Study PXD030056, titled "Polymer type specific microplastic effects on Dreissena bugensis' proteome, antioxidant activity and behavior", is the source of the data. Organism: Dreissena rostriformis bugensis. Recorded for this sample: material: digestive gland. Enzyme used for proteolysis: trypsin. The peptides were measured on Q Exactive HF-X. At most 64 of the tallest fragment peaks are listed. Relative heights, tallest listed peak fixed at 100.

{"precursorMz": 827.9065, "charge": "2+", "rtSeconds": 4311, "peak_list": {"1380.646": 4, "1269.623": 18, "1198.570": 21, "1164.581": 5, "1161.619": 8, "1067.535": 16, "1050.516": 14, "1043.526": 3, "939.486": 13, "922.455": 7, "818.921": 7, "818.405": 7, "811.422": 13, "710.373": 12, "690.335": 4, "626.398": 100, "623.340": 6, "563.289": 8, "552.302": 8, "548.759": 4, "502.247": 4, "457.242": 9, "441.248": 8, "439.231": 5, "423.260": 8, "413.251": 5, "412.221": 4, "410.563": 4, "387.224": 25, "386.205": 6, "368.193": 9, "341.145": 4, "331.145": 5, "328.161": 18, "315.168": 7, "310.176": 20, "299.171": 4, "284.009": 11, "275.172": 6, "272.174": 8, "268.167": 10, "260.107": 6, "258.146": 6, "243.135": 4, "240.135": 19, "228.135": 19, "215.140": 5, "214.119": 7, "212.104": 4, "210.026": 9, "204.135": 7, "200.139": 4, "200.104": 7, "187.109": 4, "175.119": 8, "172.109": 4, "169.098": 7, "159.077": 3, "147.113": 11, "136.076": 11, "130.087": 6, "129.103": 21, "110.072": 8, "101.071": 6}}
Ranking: {"ASVQAMQQTSAEIYK": "firm, 99%"}
Modified residues: none | Monoisotopic mass: 1653.8032 Da | Precursor mass error: -2.9 ppm | Intensity explained: 45% | Measured neutral mass: 1653.798 Da | Order taken from the database: A1-S2
Annotation:
147.11 → y1
310.18 → y2
423.26 → y3
552.30 → y4
623.34 → y5
710.37 → y6
811.42 → y7
939.49 → y8
1067.54 → y9
1198.57 → y10
1269.62 → y11
159.08 → b2
258.15 → b3
386.21 → b4
457.24 → b5
129.10 → y1-18
130.09 → y1-17
922.46 → y8-17
1050.52 → y9-17
1380.65 → y12-17
690.34 → y12-18^2
240.14 → b3-18
368.19 → b4-18
439.23 → b5-18
299.17 → internal VQA
315.17 → internal SVQ
331.15 → internal QAM
101.07 → Q immonium
136.08 → Y immonium